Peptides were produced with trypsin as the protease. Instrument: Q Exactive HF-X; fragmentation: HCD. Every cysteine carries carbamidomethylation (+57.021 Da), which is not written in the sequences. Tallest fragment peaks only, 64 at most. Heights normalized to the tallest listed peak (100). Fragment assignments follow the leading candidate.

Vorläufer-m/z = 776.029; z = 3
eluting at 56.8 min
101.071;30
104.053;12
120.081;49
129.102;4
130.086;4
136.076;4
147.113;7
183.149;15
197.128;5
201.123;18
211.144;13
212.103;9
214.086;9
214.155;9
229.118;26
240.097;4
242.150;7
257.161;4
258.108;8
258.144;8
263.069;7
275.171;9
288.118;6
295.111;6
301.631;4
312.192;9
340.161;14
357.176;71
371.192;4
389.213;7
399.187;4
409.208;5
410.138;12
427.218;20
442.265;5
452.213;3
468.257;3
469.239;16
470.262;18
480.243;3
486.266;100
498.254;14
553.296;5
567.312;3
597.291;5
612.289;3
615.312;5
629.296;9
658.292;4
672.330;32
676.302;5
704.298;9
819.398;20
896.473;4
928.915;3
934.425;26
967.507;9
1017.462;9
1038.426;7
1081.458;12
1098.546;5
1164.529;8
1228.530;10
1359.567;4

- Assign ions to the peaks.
  101.071 (immonium Q), 104.053 (immonium M), 120.081 (immonium F), 129.102 (y1-H2O), 130.086 (y1-NH3), 147.113 (y1), 183.149 (LP-CO internal), 201.123 (a2), 211.144 (LP internal), 212.103 (PN internal), 214.155 (QL-CO internal), 229.118 (b2), 240.097 (EQ-H2O internal), 242.150 (QL internal), 257.161 (y2-H2O), 258.108 (EQ internal), 258.144 (y2-NH3), 263.069 (M[Oxidation]D internal), 275.171 (y2), 288.118 (TDA internal), 295.111 (FM[Oxidation] internal), 312.192 (PLT internal), 340.161 (PNQ internal), 357.176 (b3), 371.192 (EQL internal), 389.213 (y3), 410.138 (FM[Oxidation]D internal), 427.218 (PLTD internal), 442.265 (a4), 468.257 (y4-H2O), 469.239 (y4-NH3), 470.262 (b4), 486.266 (y4), 498.254 (PLTDA internal), 567.312 (b5), 615.312 (y5), 629.296 (PLTDAM internal), 672.330 (y6), 819.398 (y7), 896.473 (b8), 928.915 (y16 2+), 934.425 (y8), 967.507 (b9), 1017.462 (y9-CH4SO), 1081.458 (y9), 1098.546 (b10), 1164.529 (y10-CH4SO), 1228.530 (y10), 1359.567 (y11)

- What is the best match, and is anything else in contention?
  * VEQLPLTDAMFM[Oxidation]DFGEPNQK [99%]

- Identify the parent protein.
  Fibrillar collagen NC1 domain-containing protein (XELAEV_18042426mg, A0A974H606), residues 1842 to 1861 (not unique: other genes encoding it, 1).

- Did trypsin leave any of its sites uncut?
  None.